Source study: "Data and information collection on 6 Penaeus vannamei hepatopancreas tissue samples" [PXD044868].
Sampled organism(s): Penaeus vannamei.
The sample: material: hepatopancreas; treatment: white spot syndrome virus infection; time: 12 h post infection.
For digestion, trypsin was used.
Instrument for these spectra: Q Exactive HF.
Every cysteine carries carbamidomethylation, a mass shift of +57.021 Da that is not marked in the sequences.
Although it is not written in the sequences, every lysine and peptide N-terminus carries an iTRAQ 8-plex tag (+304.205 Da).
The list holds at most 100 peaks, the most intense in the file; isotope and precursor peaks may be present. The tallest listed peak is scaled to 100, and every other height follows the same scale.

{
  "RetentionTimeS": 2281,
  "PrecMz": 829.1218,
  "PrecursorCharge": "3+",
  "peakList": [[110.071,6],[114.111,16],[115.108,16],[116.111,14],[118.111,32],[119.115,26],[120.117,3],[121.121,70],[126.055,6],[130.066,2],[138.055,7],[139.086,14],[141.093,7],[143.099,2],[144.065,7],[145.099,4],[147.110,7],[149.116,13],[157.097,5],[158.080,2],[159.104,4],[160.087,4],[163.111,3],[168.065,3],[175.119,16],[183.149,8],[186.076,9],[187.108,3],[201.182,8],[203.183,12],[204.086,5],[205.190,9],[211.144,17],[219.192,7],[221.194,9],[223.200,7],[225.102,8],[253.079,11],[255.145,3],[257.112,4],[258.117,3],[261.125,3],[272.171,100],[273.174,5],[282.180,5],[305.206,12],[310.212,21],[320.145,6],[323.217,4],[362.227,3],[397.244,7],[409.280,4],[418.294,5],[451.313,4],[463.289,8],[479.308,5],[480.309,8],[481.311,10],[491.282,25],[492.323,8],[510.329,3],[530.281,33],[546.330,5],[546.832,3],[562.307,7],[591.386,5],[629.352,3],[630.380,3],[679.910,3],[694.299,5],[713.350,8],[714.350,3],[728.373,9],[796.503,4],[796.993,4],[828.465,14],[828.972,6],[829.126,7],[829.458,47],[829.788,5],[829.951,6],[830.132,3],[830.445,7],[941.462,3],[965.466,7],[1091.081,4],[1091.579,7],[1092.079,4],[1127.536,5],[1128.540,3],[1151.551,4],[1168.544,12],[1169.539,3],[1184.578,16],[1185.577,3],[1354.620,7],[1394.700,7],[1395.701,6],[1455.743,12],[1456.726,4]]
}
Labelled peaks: 110.071 immonium H, 114.111 tag reporter, 115.108 tag reporter, 116.111 tag reporter, 118.111 tag reporter, 119.115 tag reporter, 120.117 tag reporter, 121.121 tag reporter, 175.119 y1+, 491.282 b2+, 546.330 b5++, 546.832 b5++ iso1, 562.307 b3+, 630.380 b7++, 679.910 b8++, 713.350 y6+, 714.350 y6+ iso1, 829.126 parent+++, 941.462 y8+, 1127.536 y9+, 1128.540 y9+ iso1, 1394.700 y12+, 1395.701 y12+ iso1
Candidates, best first: {"GEAPKPAVWIDCGIHAR": "90%"}
Modified residues: only the fixed ones; Precursor error: -3.4 ppm; Matched intensity: 30%; Backbone bonds with an ion: 8 of 16; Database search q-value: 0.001; Protein: Putative carboxypeptidase A1-like (C7M84_005109, A0A3R7QEK8); Position in protein: 270-286; Organism: Penaeus vannamei; Neutral mass: 2484.344 Da; Cleavage: one end was not made by the enzyme